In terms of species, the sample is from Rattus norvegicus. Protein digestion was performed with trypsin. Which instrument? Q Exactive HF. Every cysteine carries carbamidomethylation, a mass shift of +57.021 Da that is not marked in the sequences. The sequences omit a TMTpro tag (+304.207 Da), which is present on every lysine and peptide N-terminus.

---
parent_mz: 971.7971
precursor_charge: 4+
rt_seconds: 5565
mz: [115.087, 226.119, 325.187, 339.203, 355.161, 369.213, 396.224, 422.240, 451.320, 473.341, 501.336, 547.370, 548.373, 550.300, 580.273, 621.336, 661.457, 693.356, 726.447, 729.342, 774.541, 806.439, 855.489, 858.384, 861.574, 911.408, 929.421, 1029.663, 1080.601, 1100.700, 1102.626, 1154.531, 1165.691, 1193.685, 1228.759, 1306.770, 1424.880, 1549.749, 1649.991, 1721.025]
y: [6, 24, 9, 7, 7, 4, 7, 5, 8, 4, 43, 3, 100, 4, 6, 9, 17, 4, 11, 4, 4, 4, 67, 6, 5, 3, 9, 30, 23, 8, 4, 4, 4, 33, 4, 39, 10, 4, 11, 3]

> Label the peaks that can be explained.
451.320 (y1) | 548.373 (y2) | 661.457 (y3) | 774.541 (y4) | 861.574 (y5) | 1029.663 (y7) | 1100.700 (y8) | 1228.759 (y9) | 1424.880 (y11) | 1649.991 (y13) | 1721.025 (y14) | 501.336 (b2) | 726.447 (b4) | 855.489 (b5) | 1080.601 (b7) | 1193.685 (b8) | 1306.770 (b9) | 473.341 (a2) | 1165.691 (a8) | 226.119 (int(PQ)) | 325.187 (int(VPQ)) | 339.203 (int(PQI)) | 355.161 (int(PQE)) | 369.213 (int(PASL)) | 396.224 (int(PVQA)) | 422.240 (int(PQPV)) | 550.300 (int(PQPVQ)) | 580.273 (int(PQEPQ)) | 621.336 (int(PQPVQA)) | 693.356 (int(PQEPQI))

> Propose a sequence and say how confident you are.
PVPQEPQILPSVSTEQEAPQPVQAPASLLPK (high, 99%)

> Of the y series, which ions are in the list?
y1, y2, y3, y4, y5, y7, y8, y9, y11, y13 and y14.

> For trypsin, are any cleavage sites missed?
No site was missed.

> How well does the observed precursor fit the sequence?
Since the calculated m/z is 971.7971, the error works out to 0.0 ppm.

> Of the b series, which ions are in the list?
b2, b4, b5, b7, b8 and b9.